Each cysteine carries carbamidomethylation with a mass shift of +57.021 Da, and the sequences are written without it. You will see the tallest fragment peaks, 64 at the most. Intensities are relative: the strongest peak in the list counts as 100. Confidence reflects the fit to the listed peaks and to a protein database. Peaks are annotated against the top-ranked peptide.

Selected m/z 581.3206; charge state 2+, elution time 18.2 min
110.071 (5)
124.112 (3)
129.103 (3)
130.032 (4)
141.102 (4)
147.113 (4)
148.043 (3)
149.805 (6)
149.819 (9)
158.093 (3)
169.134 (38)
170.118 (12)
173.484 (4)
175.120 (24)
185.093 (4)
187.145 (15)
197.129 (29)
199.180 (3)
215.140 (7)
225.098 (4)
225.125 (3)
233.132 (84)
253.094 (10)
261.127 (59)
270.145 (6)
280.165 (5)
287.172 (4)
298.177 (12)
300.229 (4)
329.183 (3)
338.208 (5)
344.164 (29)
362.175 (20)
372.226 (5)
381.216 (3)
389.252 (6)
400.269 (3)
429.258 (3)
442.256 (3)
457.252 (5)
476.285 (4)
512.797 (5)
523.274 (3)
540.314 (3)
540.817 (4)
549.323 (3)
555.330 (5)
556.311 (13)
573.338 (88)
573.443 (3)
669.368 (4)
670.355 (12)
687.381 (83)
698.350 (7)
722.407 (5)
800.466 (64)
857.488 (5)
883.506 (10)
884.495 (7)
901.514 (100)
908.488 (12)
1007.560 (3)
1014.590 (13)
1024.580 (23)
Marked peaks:
y1	175.120
y2	389.252
y3	476.285
y4	573.338
y4++	287.172
y5	687.381
y6	800.466
y7	901.514
y8	1014.590
b2	261.127
b3	362.175
y1-NH3	158.093
y2-NH3	372.226
y4-H2O	555.330
y4-NH3	556.311
y5-H2O	669.368
y5-NH3	670.355
y7-H2O	883.506
y7-NH3	884.495
y7-H2O++	442.256
b2-CH4SO	197.129
b3-CH4SO	298.177
b3-H2O	344.164
b4-H2O	457.252
a2	233.132
prec-CH4SO++	549.323
internal-PS	185.093
internal-LT-CO	187.145
internal-LT	215.140
internal-TIN	329.183
Putative peptide: M(+15.99)LTINPSK(+86.04)R (probable)
Error: +3.7 ppm | Explained intensity: 77% | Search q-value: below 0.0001 | Species: Mus musculus | Order not shown by the fragments: none

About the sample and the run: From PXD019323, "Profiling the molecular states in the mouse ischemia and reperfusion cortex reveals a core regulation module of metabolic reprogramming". The sample was taken from Mus musculus. The study examines how lactate accumulating during the ischemia stage of ischemic stroke affects brain injury through protein lysine lactylation. Label-free proteome and lactylproteome profiling compared mouse ischemic cortex from sham mice, mice after 6 h ischemia, and mice after 1.5 h ischemia plus 24 h reperfusion, with three replicates per group. Proteolytic enzyme: trypsin. Mass spectrometer: Q Exactive Plus. Fragmentation method: HCD.